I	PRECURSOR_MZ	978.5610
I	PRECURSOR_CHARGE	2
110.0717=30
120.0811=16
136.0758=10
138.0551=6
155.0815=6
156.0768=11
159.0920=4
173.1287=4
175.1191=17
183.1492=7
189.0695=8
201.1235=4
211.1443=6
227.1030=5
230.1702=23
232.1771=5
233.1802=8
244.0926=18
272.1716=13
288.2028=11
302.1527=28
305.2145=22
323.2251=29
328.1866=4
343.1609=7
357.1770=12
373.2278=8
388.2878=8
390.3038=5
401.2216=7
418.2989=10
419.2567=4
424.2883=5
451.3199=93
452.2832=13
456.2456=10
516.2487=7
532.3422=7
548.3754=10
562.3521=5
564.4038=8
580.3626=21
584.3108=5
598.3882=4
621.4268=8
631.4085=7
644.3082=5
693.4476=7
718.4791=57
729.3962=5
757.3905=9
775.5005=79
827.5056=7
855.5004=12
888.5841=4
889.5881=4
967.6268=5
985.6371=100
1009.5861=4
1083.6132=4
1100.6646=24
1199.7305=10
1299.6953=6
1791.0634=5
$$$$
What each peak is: 451.3199 -> y1 | 564.4038 -> y2 | 621.4268 -> y3 | 718.4791 -> y4 | 775.5005 -> y5 | 888.5841 -> y6 | 985.6371 -> y7 | 1100.6646 -> y8 | 1199.7305 -> y9 | 189.0695 -> b2 | 302.1527 -> b3 | 401.2216 -> b4 | 516.2487 -> b5 | 644.3082 -> b6 | 757.3905 -> b7 | 373.2278 -> a4 | 729.3962 -> a7 | 155.0815 -> internal-GP | 183.1492 -> internal-PL-28 | 211.1443 -> internal-PL | 244.0926 -> internal-DQ | 328.1866 -> internal-LVD | 343.1609 -> internal-VDQ | 357.1770 -> internal-DQL | 456.2456 -> internal-LVDQ | 305.2145 -> intact tag | 889.5881 -> y6 M+1
Best candidate: MGLVDQLVDPLGPGIK[TMTpro]
Probability correct: 99%
Mods: a TMTpro tag on K16
Formula: C82[13C]7H151N19[15N]2O25S
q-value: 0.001
Protein: Trifunctional enzyme subunit alpha, mitochondrial (HADHA, A0A9F2NGY9)
Species: Python bivittatus

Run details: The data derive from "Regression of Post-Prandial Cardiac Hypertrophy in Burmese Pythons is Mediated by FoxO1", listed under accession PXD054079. Organism(s): Python bivittatus. The protease here was trypsin. The instrument was Q Exactive HF-X. Processing: isotope clusters collapsed and converted to charge 1; other peaks left as measured.